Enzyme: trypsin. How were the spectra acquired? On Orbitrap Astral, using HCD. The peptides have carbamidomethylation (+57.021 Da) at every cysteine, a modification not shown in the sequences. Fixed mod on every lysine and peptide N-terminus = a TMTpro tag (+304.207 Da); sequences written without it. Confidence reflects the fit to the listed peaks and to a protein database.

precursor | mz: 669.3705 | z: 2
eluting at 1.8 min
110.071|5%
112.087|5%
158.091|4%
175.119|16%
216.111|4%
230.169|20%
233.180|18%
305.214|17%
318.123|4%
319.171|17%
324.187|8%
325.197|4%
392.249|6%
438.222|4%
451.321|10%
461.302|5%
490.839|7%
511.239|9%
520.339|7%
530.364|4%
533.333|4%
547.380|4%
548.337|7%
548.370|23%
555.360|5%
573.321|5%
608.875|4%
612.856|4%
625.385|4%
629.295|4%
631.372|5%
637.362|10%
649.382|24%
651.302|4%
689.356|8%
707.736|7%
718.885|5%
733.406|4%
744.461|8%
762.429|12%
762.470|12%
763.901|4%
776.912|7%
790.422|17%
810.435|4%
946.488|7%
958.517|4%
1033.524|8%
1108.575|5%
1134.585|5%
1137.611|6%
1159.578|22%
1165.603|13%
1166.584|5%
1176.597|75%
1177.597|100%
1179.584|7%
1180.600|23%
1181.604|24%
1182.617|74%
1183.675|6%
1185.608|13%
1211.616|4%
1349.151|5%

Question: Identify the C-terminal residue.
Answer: R (arginine).

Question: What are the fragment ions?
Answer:
m/z 649.382: b4
m/z 305.214: tag ion
m/z 319.171: y3
m/z 175.119: y1
m/z 762.470: b5
m/z 744.461: b5-H2O
m/z 689.356: y6
m/z 520.339: a3
m/z 946.488: y9
m/z 548.337: b3
m/z 392.249: b1
m/z 631.372: b4-H2O
m/z 112.087: R-NH3 immonium
m/z 158.091: y1-NH3

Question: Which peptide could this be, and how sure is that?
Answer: SGVTIQESGR
How sure: secure, 99%
Next best: none close

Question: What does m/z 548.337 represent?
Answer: The ion observed at m/z 548.337 is b3. It represents the first 3 residues (SGV), charge 1+.

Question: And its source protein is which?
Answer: Isoform 2 of Synaptopodin-2 (SYNPO2, Q9UMS6-2), residues 1079 to 1088.